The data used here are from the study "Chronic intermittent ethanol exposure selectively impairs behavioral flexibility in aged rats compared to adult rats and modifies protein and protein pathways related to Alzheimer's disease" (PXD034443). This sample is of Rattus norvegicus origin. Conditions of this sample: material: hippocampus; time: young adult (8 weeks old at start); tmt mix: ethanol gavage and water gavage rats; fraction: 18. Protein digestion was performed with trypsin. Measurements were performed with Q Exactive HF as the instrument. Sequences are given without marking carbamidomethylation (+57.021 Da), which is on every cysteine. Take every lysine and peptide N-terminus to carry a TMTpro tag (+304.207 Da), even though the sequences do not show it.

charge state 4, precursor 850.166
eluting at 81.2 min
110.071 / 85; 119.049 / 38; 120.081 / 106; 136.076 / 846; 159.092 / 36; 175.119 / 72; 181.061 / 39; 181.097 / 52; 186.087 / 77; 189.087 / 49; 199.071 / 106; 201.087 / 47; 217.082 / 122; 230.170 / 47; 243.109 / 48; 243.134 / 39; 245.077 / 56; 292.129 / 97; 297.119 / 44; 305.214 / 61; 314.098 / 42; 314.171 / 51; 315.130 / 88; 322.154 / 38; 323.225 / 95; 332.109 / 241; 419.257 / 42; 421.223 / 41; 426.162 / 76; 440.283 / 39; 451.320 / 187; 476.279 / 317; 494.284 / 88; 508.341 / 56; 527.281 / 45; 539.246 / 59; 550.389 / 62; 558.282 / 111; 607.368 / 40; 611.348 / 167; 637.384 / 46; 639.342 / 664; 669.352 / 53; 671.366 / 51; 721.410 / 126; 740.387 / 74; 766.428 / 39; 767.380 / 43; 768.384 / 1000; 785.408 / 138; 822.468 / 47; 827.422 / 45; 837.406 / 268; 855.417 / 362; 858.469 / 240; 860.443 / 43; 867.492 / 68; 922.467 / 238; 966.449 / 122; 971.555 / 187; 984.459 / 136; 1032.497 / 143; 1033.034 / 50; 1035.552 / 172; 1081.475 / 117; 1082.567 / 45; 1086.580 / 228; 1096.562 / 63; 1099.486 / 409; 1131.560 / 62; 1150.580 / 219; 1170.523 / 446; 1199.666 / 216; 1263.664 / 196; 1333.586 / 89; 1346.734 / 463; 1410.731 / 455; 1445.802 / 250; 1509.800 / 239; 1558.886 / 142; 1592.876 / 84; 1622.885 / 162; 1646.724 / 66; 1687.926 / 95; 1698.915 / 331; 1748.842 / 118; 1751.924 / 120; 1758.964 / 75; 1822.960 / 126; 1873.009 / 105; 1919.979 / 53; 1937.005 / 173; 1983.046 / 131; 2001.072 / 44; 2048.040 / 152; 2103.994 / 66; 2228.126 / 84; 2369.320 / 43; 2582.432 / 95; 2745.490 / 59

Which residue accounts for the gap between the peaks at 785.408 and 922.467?
The gap equals 137.059 and corresponds to histidine (H), which has a residue mass of 137.059.

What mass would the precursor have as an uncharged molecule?
In daltons, 3396.635, from (m/z − 1.00728) × 4.

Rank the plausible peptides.
1) GGGYESEDAYQNAELVFLDIHNIHVM[Oxidation]R [0.99]

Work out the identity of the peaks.
immonium H = 110.071, immonium F = 120.081, immonium Y = 136.076, y1+ = 175.119, int NA = 186.087, int ES-CO = 189.087, int ES-H2O = 199.071, int AE = 201.087, int ES = 217.082, int QN = 243.109, int EL = 243.134, int ED = 245.077, int YQ = 292.129, int NAE-H2O = 297.119, intact tag = 305.214, int SED-H2O = 314.098, int AEL = 314.171, int NAE = 315.130, y2+ = 322.154, int SED = 332.109, b2+ = 419.257, y3+ = 421.223, b3+ = 476.279, y4-CH4SO+ = 494.284, y4+ = 558.282, y5-CH4SO+ = 607.368, a4+ = 611.348, b4+ = 639.342, y5+ = 671.366, y6-CH4SO+ = 721.410, a5+ = 740.387, b5+ = 768.384, y6+ = 785.408, a6+ = 827.422, b6-H2O+ = 837.406, b6+ = 855.417, y7-CH4SO+ = 858.469, y7+ = 922.467, b7-H2O+ = 966.449, y8-CH4SO+ = 971.555, b7+ = 984.459, y17++ = 1033.034, y8+ = 1035.552, b8-H2O+ = 1081.475, y9-CH4SO+ = 1086.580, b8+ = 1099.486, y9+ = 1150.580, b9+ = 1170.523, y10-CH4SO+ = 1199.666, y10+ = 1263.664, b10+ = 1333.586, y11-CH4SO+ = 1346.734, y11+ = 1410.731, y12-CH4SO+ = 1445.802, y12+ = 1509.800, y13-CH4SO+ = 1558.886, y13+ = 1622.885, b13+ = 1646.724, y14-CH4SO+ = 1687.926, y14+ = 1751.924, y15-CH4SO+ = 1758.964, y15+ = 1822.960, y16-CH4SO+ = 1873.009, y16-NH3+ = 1919.979, y16+ = 1937.005, y17-CH4SO+ = 2001.072, y17-NH3+ = 2048.040, y18+ = 2228.126